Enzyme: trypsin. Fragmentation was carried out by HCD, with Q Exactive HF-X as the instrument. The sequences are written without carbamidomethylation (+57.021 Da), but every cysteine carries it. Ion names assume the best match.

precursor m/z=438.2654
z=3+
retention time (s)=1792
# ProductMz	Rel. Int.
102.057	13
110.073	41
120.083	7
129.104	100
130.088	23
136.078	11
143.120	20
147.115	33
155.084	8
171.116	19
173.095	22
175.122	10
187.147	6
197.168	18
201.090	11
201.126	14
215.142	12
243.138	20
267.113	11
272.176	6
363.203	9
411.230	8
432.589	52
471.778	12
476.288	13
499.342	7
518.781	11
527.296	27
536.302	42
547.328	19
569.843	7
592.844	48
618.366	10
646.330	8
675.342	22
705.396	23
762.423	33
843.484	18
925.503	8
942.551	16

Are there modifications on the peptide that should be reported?
None.

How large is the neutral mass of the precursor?
With 1.00728 as the proton mass, (m/z − 1.00728) × 3 = 1311.774 Da.

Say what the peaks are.
102.057 E immonium, 129.104 y1-H2O, 130.088 y1-NH3, 147.115 y1, 432.589 precursor-NH3+++, 471.778 y8++, 518.781 b9-NH3++, 527.296 b9++, 536.302 y9++, 592.844 y10++, 843.484 y7, 942.551 y8

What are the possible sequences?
{"KIEVSERPNIK": "99%"}
Probably mixed in: IGSAAITSR [z=2] - 171.116 b2, 175.122 y1, 363.203 y3, 476.288 y4, 547.328 y5, 618.366 y6, 705.396 y7, 762.423 y8